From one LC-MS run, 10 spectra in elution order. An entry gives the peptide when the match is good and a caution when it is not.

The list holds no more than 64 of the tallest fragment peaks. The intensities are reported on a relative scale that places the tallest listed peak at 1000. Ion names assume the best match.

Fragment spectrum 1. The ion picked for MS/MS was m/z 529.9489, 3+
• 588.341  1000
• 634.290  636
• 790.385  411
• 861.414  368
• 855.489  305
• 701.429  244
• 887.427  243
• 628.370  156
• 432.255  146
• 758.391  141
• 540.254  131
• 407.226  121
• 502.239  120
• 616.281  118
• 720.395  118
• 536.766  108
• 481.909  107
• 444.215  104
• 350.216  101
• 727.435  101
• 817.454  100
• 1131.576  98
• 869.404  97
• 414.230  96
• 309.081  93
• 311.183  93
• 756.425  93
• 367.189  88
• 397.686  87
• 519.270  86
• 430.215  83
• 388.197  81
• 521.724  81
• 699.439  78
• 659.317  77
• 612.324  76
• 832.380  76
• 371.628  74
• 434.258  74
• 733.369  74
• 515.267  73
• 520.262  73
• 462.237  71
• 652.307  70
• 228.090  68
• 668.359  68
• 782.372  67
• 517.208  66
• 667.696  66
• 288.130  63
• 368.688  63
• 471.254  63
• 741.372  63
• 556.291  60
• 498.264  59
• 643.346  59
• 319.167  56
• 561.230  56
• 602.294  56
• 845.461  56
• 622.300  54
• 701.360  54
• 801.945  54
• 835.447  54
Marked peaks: y3 319.167; y4 432.255; y6 588.341; y7 701.429; b5 602.294; b6 701.360; b7 758.391; b8 887.427; b8^2 444.215; y8-NH3^2 407.226; b8-H2O 869.404; b10-H2O^2 520.262
Assignment: [Carbamyl]-MKEIGVGEIGVISGR
Confidence: likely, 65%

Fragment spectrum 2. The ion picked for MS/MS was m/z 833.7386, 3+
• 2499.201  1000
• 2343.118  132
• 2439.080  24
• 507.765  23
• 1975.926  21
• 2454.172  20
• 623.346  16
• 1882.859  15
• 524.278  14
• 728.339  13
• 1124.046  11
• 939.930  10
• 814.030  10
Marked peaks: y8^2 507.765; y16 1975.926; y20 2343.118; b5 524.278; b6 623.346; precursor 2499.201
Assignment: [Carbamidomethyl]-VPGNVVENFEDIDKAPEERER
Confidence: unlikely, 35%

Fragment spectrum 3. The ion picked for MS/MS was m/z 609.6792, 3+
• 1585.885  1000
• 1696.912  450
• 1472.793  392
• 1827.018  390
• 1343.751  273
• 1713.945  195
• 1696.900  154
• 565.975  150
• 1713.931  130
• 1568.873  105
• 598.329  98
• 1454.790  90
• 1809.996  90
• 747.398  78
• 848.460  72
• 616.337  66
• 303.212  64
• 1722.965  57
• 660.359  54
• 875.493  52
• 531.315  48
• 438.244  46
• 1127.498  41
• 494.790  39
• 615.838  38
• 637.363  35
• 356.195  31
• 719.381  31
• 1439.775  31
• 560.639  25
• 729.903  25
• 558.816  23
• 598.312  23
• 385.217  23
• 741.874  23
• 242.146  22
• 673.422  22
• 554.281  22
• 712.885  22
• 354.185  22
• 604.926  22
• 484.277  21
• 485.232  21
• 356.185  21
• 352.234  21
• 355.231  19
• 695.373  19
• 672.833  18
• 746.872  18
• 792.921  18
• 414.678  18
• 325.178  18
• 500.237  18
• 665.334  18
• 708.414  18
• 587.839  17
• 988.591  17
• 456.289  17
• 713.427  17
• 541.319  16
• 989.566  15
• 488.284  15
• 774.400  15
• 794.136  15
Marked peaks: none
Assignment: unassigned

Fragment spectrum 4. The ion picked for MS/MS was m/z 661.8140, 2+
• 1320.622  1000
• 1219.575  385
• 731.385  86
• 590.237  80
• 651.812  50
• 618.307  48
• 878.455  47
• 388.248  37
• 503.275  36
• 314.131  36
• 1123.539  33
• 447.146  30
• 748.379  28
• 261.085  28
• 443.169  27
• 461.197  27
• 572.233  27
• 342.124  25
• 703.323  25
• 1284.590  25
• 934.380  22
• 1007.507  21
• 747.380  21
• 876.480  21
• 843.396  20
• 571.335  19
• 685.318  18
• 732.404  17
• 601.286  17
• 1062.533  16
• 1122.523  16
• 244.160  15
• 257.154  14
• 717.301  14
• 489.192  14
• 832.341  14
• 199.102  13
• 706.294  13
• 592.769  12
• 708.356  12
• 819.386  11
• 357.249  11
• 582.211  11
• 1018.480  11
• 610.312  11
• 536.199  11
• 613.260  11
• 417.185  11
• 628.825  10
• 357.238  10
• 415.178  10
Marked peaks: y2 244.160; y3 357.249; y5 571.335; y8 876.480; y10 1062.533; b2 261.085; b4 447.146
Assignment: MEADGTFDVLPK
Confidence: possible, 50%

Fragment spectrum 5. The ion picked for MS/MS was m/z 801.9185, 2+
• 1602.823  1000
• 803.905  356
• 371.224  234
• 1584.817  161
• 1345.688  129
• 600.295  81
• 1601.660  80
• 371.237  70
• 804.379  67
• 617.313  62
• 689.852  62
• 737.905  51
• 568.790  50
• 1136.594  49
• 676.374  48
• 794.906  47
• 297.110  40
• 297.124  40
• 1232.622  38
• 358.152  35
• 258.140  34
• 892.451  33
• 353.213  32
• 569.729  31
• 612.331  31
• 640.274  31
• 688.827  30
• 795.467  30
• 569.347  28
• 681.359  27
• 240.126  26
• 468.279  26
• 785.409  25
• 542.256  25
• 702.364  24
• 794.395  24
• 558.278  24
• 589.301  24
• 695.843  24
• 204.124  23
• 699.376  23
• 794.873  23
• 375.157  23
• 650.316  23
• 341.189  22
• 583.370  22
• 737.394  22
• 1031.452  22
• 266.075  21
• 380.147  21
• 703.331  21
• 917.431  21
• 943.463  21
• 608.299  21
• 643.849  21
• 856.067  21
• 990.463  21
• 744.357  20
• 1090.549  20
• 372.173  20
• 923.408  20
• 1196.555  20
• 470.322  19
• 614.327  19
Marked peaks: y7 923.408; y10 1232.622; y11 1345.688; y12^2 737.394; b2 258.140; b3 371.224; b4 468.279; b7 795.467; y10-NH3^2 608.299; b3-H2O 353.213; precursor 1602.823
Assignment: EKLPIVDD[Carbamidomethyl]DFNLK
Confidence: unlikely, 20%
Not ruled out: EKLPIVDDD[Carbamidomethyl]FNLK, unlikely, 20%

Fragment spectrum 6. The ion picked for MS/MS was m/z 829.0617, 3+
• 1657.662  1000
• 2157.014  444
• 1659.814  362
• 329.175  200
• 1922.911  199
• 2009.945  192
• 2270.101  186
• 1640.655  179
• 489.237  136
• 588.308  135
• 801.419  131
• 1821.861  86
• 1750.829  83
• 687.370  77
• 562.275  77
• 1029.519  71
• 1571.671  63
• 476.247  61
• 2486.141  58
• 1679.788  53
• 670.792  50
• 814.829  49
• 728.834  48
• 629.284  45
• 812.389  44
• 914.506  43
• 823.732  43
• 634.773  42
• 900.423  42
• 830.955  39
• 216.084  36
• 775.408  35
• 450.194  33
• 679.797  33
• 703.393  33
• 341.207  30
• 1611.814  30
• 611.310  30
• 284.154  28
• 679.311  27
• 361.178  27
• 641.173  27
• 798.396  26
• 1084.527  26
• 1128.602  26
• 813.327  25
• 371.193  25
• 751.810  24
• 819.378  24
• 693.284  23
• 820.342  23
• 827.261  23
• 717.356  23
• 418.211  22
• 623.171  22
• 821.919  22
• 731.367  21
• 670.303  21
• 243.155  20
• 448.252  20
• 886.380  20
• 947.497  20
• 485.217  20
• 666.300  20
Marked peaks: y3 361.178; y4 489.237; y5 588.308; y6 687.370; y7 801.419; y8 914.506; y9 1029.519; y10 1128.602; y15 1679.788; y16 1750.829; y17 1821.861; y18 1922.911; y19 2009.945; y20 2157.014; y21 2270.101; b4 476.247; b15 1571.671; b7-H2O 717.356; a4 448.252
Assignment: SQIFSTAADNQTAVDINVVQGER with a sodium ion in place of a proton (+21.982 Da); the site is not settled
Confidence: probable, 90%

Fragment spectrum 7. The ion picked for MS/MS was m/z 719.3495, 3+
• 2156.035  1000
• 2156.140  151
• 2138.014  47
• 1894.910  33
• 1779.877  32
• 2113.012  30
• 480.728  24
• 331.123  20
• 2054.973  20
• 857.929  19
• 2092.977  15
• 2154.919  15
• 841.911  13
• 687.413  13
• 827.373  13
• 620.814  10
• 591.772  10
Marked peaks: y6 687.413; y20 2054.973; b3 331.123
Assignment: TNDIAGDGTTTATVLTQAIVR with a calcium ion in place of two protons (+37.947 Da); the site is not settled
Confidence: possible, 40%

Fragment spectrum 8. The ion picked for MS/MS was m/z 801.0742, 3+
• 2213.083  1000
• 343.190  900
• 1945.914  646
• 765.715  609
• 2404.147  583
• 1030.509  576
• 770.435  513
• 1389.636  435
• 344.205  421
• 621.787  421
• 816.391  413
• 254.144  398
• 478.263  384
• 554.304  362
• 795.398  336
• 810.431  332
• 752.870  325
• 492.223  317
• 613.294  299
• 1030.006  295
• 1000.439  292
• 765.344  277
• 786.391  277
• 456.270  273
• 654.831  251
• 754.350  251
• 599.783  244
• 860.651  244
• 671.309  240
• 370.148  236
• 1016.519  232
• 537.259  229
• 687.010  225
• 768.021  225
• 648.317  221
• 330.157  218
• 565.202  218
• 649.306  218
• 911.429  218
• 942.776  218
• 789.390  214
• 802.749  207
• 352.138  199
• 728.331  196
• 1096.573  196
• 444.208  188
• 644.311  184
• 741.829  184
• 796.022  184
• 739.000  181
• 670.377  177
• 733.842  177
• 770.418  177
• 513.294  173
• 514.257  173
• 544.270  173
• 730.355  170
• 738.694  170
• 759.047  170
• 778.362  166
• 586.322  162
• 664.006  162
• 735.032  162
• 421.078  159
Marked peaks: y4 343.190; y5 456.270; y8 770.435; y21^2 1016.519; b3 370.148; b6 671.309; b7 728.331; b11 1000.439; b13^2 621.787; b14 1389.636; b16^2 816.391; b19 1945.914; b20^2 1030.006; b22 2213.083; b3-H2O 352.138; precursor-NH3^3 795.398; internal EGKE 444.208; b20^2 iso1 1030.509
Assignment: MTHISTGGGASLEFLEGKELPGVA
Confidence: probable, 90%
PTMs: none
Cleavage: one end was not made by the enzyme

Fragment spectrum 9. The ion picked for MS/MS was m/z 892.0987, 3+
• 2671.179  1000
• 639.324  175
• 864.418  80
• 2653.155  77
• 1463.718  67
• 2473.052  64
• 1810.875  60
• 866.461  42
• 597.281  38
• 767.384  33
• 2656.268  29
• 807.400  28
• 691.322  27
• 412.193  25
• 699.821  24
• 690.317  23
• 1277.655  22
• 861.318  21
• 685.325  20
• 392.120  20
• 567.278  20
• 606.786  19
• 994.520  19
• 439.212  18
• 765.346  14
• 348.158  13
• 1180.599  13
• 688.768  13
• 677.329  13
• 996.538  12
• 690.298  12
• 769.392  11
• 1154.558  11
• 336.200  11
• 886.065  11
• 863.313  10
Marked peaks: y3 439.212; y4 567.278; y6 767.384; y7 866.461; y8 994.520; y9 1180.599; y10 1277.655; y10^2 639.324; y11 1463.718; y14 1810.875; b7 765.346; b8 864.418; b11-H2O^2 597.281; b12-H2O^2 690.317; internal PWQ 412.193
Assignment: [Carbamidomethyl]-VVHGEDAVPYSWPWQVSLQYEK
Confidence: possible, 40%
Not ruled out: VVHGED[Carbamidomethyl]AVPYSWPWQVSLQYEK, unlikely, 15%; VVHGE[Carbamidomethyl]DAVPYSWPWQVSLQYEK, unlikely, 15%

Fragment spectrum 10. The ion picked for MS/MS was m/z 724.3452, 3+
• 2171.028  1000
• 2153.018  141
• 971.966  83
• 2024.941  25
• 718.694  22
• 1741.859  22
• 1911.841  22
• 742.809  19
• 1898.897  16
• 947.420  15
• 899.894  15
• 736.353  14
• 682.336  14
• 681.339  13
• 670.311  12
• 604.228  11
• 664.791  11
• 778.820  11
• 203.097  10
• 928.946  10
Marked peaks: y13^2 736.353; y18^2 971.966; y19^3 681.339; b18 1911.841; b19 2024.941; b7-H2O 682.336
Assignment: EVSDGVIAPGYTEEALEILK + a calcium ion in place of two protons (+37.947 Da) (site open)
Confidence: possible, 40%

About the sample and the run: The protease used was trypsin.